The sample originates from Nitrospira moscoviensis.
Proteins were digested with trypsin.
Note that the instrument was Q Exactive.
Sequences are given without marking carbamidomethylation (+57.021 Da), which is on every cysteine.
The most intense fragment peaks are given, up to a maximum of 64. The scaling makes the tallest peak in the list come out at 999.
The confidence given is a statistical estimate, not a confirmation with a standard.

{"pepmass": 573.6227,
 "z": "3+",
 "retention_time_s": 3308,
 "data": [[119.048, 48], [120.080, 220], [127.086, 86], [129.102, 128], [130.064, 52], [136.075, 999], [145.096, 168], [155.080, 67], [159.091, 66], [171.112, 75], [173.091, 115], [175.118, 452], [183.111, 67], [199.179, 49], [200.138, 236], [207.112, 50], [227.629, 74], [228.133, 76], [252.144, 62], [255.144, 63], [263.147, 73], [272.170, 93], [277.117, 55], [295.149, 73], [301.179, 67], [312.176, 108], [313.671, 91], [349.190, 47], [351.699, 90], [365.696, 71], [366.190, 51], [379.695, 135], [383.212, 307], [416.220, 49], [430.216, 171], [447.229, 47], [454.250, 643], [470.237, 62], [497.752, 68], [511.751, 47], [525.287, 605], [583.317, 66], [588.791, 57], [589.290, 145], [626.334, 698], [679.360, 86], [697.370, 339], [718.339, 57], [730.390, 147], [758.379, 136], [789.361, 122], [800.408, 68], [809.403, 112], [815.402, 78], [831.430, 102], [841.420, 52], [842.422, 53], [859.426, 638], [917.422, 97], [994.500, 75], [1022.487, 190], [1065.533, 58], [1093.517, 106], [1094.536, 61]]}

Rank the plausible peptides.
TPDRLFEYATAAAHR, very high

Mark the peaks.
Y immonium = 136.075; y6 = 626.334; y4 = 454.250; b7 = 859.426; y5 = 525.287; y1 = 175.118; y7 = 697.370; y3 = 383.212; F immonium = 120.080; b8 = 1022.487; b7(2+) = 430.216; internal AT-CO = 145.096; b6 = 730.390; internal PDRLFE = 758.379; internal AT = 173.091; y14(2+) = 809.403; y2 = 312.176; b9 = 1093.517; a7 = 831.430; y6(2+) = 313.671; y7-H2O = 679.360; a2 = 171.112; a8 = 994.500; y4(2+) = 227.629; y2-NH3 = 295.149; y5(2+) = 263.147; b6(2+) = 365.696; y14-H2O(2+) = 800.408; internal AT-H2O = 155.080; b5 = 583.317; b4 = 470.237; a9 = 1065.533; internal FE = 277.117; y8-H2O = 842.422; b7-H2O = 841.420; y3-NH3 = 366.190; b8(2+) = 511.751; y7(2+) = 349.190